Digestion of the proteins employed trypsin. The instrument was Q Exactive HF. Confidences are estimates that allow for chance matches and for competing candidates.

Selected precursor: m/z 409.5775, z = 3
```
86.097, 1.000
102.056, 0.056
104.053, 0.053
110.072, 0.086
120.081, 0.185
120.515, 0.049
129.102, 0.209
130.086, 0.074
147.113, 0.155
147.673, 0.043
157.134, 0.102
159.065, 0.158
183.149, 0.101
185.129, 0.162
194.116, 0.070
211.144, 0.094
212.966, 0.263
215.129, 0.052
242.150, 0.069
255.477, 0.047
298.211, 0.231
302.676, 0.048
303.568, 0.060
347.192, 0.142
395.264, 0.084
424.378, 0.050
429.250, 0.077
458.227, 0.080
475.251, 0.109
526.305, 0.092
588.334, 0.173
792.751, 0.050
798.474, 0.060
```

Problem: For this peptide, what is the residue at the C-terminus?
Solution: Lysine, symbol K.

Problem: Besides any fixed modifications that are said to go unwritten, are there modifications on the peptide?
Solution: No.

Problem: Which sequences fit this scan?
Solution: IALMPLLQAEK
How sure: 99%

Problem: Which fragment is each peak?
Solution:
- 147.113: y1+
- 347.192: y3+
- 475.251: y4+
- 588.334: y5+
- 798.474: y7+
- 185.129: b2+
- 298.211: b3+
- 429.250: b4+
- 526.305: b5+
- 129.102: y1-H2O+
- 130.086: y1-NH3+
- 458.227: y4-NH3+
- 157.134: a2+
- 183.149: int(PL-CO)
- 211.144: int(PL)
- 242.150: int(LQ)
- 86.097: immonium L/I
- 102.056: immonium E
- 104.053: immonium M

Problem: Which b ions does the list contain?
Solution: b2, b3, b4 and b5.

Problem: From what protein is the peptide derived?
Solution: NADH dehydrogenase [ubiquinone] 1 alpha subcomplex subunit 13 (NDUFA13, Q95KV7), residues 69 to 79 (other genes whose proteins hold it: 1).

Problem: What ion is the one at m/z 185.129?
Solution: The signal at m/z 185.129 corresponds to b2+, namely the first 2 residues (IA), charge 1+.